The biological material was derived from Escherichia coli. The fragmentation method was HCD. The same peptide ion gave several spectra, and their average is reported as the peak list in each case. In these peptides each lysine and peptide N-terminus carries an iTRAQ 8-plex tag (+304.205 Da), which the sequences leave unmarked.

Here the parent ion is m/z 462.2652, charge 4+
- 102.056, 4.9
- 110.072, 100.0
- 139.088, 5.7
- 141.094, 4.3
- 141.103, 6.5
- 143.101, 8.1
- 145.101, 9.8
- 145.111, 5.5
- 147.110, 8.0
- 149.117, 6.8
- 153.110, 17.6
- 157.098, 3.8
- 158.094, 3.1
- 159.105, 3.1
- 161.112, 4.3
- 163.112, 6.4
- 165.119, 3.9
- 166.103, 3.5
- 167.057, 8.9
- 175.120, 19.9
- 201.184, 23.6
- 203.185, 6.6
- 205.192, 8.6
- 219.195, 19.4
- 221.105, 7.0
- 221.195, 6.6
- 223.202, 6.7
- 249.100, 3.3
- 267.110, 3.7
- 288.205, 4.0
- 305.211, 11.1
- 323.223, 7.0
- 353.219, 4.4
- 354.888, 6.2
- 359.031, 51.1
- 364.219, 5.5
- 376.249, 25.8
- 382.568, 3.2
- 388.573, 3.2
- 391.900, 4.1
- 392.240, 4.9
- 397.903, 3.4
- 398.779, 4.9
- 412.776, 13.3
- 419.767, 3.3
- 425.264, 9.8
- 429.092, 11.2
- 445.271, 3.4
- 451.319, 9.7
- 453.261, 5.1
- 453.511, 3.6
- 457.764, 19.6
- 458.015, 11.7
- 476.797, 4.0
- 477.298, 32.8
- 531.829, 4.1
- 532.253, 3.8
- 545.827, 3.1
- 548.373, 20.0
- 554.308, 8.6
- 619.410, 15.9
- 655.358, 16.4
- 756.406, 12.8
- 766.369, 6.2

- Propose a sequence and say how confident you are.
  - SKEHTTEHLR (confident)

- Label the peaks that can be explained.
  immonium E: 102.056
immonium H: 110.072
y1-NH3: 158.094
y1: 175.120
y2: 288.205
tag ion: 305.211
b4+++: 364.219
b1: 392.240
b5+++: 397.903
b2++: 412.776
y3: 425.264
p-H2O++++: 457.764
p-NH3++++: 458.015
b3++: 477.298
b4++: 545.827
y4: 554.308
y5: 655.358
y6: 756.406